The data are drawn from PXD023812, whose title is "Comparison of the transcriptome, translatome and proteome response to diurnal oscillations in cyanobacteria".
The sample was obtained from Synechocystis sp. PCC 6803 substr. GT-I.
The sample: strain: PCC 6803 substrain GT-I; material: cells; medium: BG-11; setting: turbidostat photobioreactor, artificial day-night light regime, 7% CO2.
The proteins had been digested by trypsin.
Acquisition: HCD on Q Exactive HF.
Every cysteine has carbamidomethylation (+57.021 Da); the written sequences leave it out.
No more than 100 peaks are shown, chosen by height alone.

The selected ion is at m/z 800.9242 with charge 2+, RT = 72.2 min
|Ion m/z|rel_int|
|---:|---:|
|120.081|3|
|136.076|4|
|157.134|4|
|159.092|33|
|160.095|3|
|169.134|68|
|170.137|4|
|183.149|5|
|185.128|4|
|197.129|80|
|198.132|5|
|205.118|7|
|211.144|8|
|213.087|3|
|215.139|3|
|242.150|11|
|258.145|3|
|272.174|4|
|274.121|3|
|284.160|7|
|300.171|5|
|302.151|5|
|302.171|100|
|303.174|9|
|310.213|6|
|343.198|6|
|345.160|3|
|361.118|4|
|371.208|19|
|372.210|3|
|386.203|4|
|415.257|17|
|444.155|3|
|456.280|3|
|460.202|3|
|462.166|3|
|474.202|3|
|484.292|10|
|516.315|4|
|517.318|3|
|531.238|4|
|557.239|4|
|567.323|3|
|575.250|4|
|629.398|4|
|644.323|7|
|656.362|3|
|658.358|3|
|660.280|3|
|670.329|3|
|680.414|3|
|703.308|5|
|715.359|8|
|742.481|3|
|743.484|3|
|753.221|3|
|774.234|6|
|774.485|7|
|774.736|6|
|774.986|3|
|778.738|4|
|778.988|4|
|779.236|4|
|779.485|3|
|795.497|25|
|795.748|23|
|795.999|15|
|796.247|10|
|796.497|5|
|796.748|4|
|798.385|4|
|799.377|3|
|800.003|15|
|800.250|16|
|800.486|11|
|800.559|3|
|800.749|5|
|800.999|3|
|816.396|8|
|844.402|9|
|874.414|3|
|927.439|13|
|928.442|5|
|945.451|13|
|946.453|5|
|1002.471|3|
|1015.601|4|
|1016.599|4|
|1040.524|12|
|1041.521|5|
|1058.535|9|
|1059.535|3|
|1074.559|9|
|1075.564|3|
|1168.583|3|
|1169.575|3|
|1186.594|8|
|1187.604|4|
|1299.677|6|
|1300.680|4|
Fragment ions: 302.17 is y3, 159.09 is Imm-W, 371.21 is b3, 415.26 is y4, 927.44 is b8-H2O, 945.45 is b8, 1040.52 is b9-H2O, 484.29 is b4, 1058.54 is b9, 844.40 is b7, 303.17 is y3 M+1, 715.36 is b6, 1186.59 is b10, 644.32 is b5, 284.16 is y3-H2O, 205.12 is y2, 1299.68 is b11, 343.20 is internal-TLQ, 310.21 is internal-LPV, 928.44 is b8-H2O M+1, 1041.52 is b9-H2O M+1, 946.45 is b8 M+1, 185.13 is b2, 1187.60 is b10 M+1, 361.12 is internal-CAE, 531.24 is internal-WLCA, 157.13 is a2, 1300.68 is b11 M+1, 1059.54 is b9 M+1, 460.20 is internal-WLC, 345.16 is internal-LCA, 160.10 is Imm-W M+1, 456.28 is internal-TLQL, 1168.58 is b10-H2O, 462.17 is internal-CAET, 372.21 is b3 M+1, 474.20 is internal-LCAE
Putative peptide: ALWLCAETLQLPVS [0.99]
Calculated monoisotopic mass: 1599.8331 Da; Share of listed intensity explained: 43%; Source protein: Renin-binding protein (slr1975, P74124); Location: 378-391; Organism: Synechocystis sp.; Neutral mass: 1599.834 Da
Likely also present: AGLMGTVQGPDLLQSWLLLQQK (3+), giving 242.15 is b3, 516.32 is y4, 629.40 is y5, 742.48 is y6, 1015.60 is y8